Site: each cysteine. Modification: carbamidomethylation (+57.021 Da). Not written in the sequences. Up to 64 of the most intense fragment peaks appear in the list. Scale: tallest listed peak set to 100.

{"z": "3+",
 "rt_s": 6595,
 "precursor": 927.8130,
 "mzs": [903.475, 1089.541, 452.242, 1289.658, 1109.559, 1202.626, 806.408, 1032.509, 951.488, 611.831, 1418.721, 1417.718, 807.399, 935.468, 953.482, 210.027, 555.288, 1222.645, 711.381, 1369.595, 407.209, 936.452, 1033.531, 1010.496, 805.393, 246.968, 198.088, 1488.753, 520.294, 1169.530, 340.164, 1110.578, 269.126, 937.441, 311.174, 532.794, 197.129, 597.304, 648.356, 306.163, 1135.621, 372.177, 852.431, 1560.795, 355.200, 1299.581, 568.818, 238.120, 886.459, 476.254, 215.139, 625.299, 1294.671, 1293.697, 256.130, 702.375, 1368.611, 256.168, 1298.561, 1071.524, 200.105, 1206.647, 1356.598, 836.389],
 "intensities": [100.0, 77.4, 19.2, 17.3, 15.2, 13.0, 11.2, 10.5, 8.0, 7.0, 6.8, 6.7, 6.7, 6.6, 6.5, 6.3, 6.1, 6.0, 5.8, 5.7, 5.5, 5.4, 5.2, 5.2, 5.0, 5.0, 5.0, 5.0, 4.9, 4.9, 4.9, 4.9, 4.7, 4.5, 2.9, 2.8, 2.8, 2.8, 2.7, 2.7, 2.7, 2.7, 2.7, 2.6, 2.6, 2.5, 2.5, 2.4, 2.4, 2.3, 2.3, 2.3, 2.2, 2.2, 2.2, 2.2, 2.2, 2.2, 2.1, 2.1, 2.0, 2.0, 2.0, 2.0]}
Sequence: GTPVNQGEAVGVIAAQSIGEPGTQLTMR
Confidence in the match: 0.99
Calculated mass: 2780.4127 Da
Error: +1.6 ppm
Matched intensity: 72%
Bonds covered: 18 of 27
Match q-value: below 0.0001
Observed mass: 2780.417 Da
Fragment annotation: 197.129 [internal PV], 200.105 [internal AQ], 215.139 [internal LT], 238.120 [b3-H2O], 256.130 [b3], 256.168 [internal VGV], 306.163 [y2], 311.174 [internal PVN], 355.200 [b4], 407.209 [y3], 452.242 [y8++], 520.294 [y4], 597.304 [b6], 625.299 [internal PVNQGE], 648.356 [y5], 836.389 [b9-H2O], 903.475 [y8], 935.468 [b10-H2O], 936.452 [b10-NH3], 953.482 [b10], 1010.496 [b11], 1032.509 [y9], 1071.524 [y10-H2O], 1089.541 [y10], 1109.559 [b12], 1202.626 [y11], 1222.645 [b13], 1289.658 [y12], 1293.697 [b14], 1417.718 [y13], 1418.721 [y13 M+1], 1488.753 [y14]

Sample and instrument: Enzyme used for proteolysis: trypsin. MS used: Q Exactive.